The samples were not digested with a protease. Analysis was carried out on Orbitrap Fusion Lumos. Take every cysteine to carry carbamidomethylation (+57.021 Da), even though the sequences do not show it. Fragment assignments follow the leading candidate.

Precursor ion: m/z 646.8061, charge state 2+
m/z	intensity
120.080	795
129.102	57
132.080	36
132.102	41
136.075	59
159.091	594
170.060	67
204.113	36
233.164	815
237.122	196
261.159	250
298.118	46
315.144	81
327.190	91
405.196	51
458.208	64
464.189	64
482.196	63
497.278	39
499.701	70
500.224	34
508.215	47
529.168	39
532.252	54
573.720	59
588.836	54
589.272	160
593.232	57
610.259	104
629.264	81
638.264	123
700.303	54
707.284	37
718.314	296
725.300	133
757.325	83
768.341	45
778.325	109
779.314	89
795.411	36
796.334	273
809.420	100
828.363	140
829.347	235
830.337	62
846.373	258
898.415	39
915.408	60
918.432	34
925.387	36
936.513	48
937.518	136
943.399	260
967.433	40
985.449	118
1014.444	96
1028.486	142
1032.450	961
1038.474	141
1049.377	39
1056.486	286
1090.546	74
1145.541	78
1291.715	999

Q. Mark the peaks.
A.
120.080,Imm-F
159.091,Imm-W
233.164,a2+
237.122,y2+
261.159,b2+
315.144,WQ internal
508.215,y9-NH3++
532.252,y5+
589.272,y6+
700.303,y7-H2O+
718.314,y7+
828.363,y8-H2O+
829.347,y8-NH3+
846.373,y8+
898.415,b7+
967.433,b8-H2O+
985.449,b8+
1014.444,y9-H2O+
1028.486,a9+
1032.450,y9+
1038.474,b9-H2O+
1056.486,b9+
1145.541,y10+

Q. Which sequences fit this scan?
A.
- FLWQEGHSAFA (confidence 99%)